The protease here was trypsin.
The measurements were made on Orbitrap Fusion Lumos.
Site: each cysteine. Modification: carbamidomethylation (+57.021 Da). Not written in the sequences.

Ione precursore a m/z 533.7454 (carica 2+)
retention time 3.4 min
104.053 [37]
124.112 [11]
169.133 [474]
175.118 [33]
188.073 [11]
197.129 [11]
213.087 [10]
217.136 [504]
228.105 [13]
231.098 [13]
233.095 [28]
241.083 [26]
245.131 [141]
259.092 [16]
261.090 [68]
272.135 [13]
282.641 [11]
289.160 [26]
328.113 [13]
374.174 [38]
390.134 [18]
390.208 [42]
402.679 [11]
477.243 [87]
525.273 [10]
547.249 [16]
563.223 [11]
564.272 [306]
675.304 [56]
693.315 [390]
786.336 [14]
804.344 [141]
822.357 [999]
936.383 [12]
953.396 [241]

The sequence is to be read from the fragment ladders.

The precursor at m/z 533.7454, charge 2+, has a neutral mass of 1065.476 Da.

Here is the y series, read from the C-terminus and starting from water plus a proton (19.018):
y1 175.118: +156.100 = R
y2 289.160: +114.042 = N
y3 390.208: +101.048 = T
y4 477.243: +87.035 = S
y5 564.272: +87.029 = S
y6 693.315: +129.043 = E
y7 822.357: +129.042 = E
y8 953.396: +131.039 = M
How far from the last y ion to MH+? 113.09 = L/I

b series, read from the N-terminus, starting from a proton (1.007):
b2 245.131: +244.124 = maybe F + P, or L/I + M; order not shown
b3 374.174: +129.043 = E

Assigned peptide LMEESSTNR, theoretical mass 1065.476 Da. The masses do not tell L from I, so that choice is not read from the ladders.

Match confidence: near certain
Assigned peaks:
* 104.053 = Imm-M
* 175.118 = y1
* 217.136 = a2
* 231.098 = internal-EE-CO
* 233.095 = internal-ME-CO
* 241.083 = internal-EE-H2O
* 245.131 = b2
* 259.092 = internal-EE
* 261.090 = internal-ME
* 272.135 = y2-NH3
* 282.641 = y5++
* 289.160 = y2
* 374.174 = b3
* 390.134 = internal-MEE
* 390.208 = y3
* 402.679 = y7-H2O++
* 477.243 = y4
* 547.249 = y5-NH3
* 564.272 = y5
* 675.304 = y6-H2O
* 693.315 = y6
* 804.344 = y7-H2O
* 822.357 = y7
* 953.396 = y8